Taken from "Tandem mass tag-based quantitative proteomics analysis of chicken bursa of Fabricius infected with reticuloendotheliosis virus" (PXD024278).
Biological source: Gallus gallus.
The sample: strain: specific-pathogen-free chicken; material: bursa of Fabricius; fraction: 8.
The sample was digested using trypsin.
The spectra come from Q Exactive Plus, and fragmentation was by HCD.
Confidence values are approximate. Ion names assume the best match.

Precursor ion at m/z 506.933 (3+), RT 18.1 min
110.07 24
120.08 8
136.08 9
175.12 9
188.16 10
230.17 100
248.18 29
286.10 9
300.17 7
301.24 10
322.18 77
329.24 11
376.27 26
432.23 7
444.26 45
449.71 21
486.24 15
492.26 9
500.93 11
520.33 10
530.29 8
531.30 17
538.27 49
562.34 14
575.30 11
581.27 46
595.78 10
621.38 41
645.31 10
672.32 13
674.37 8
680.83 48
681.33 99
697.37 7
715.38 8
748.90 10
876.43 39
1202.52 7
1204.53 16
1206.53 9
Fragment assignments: 376.27 [y1]; 520.33 [y3]; 621.38 [y4]; 538.27 [y8 2+]; 595.78 [y9 2+]; 329.24 [b1]; 444.26 [b2]; 575.30 [b3]; 674.37 [b4]; 301.24 [a1]; 500.93 [p-H2O 3+]; 230.17 [whole tag]
Suggested sequence: [TMT6plex]-VDMVSDTGSK[TMT6plex] with a sodium ion in place of a proton (+21.982 Da); the site is not settled - 0.90
Protein match: Filamin B (FLNB, A0A1D5NYG3)
Position in protein: 1187-1196
Taxon: Gallus gallus